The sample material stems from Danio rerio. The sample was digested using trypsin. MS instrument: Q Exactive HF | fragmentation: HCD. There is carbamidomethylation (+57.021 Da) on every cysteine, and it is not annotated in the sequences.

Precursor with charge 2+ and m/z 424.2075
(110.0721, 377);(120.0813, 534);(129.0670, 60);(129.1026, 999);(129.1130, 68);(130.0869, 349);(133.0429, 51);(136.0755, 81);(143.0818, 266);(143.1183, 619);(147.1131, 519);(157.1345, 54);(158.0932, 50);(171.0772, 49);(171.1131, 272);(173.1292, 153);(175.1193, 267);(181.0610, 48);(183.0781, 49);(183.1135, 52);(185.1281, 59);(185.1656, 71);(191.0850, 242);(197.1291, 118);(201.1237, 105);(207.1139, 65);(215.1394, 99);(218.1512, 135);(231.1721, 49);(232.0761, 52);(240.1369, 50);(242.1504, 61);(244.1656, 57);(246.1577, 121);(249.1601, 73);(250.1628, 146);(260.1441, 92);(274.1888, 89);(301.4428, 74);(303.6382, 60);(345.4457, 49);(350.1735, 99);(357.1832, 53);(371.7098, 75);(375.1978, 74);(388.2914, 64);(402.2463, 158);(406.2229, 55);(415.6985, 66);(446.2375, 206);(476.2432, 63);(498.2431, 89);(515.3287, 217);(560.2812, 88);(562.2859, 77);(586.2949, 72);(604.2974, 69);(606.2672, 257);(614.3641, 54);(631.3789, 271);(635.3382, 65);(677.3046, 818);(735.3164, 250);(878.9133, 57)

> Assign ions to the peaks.
129.11 imm R | 133.04 imm C(cam) | 143.12 a2 | 158.09 y1-NH3 | 171.11 b2 | 175.12 y1 | 242.15 b3 | 246.16 y2 | 303.64 y5²⁺ | 375.20 y3 | 415.70 p-NH3²⁺ | 446.24 y4 | 606.27 y5 | 677.30 y6

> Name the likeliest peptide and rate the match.
AVACAEAR
Confidence: 0.99